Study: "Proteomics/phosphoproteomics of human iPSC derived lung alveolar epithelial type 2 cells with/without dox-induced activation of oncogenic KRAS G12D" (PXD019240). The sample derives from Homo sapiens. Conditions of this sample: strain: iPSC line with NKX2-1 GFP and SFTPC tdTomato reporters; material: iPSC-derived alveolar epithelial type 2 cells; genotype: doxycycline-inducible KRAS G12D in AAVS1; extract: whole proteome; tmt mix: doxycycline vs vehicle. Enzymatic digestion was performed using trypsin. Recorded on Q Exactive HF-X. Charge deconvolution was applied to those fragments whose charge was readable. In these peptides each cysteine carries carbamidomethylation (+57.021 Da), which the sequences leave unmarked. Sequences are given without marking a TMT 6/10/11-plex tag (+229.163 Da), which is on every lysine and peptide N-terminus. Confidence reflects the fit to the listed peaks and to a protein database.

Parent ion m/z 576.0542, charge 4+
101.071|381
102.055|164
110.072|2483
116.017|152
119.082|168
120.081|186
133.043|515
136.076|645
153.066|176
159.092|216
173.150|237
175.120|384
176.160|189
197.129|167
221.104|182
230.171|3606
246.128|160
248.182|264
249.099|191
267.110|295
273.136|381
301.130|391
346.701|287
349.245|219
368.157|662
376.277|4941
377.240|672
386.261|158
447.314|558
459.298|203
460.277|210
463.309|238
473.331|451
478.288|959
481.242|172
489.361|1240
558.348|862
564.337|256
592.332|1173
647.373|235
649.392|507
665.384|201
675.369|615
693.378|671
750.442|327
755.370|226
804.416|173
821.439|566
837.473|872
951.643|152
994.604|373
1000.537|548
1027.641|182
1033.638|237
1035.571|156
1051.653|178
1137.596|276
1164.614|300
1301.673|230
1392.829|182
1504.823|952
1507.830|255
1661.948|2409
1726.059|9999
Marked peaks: 376.277: y1; 489.361: y2; 649.392: y3; 750.442: y4; 837.473: y5; 1000.537: y6; 1137.596: y7; 377.240: b1; 478.288: b2; 592.332: b3; 693.378: b4; 821.439: b5; 1035.571: b7; 1164.614: b8; 1301.673: b9; 460.277: b2-H2O; 675.369: b4-H2O; 804.416: b5-NH3; 349.245: a1; 564.337: a3; 665.384: a4; 368.157: internal TEH; 481.242: internal ITEH; 101.071: immonium Q; 102.055: immonium E; 110.072: immonium H; 120.081: immonium F; 133.043: immonium C(cam); 136.076: immonium Y; 230.171: intact tag
Possible peptides:
1. FTNTQITEHYSTCIK, secure, 99%
PTMs: only the fixed ones | Chemical formula: C96[13C]8H163N23[15N]2O31S | Calculated mass: 2300.1877 Da | Matched intensity: 52% | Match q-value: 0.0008 | Protein: Condensin complex subunit 2 (NCAPH, Q15003) | Protein positions: 102-116 | Organism: Homo sapiens | Residues the ladder does not order: I6-T7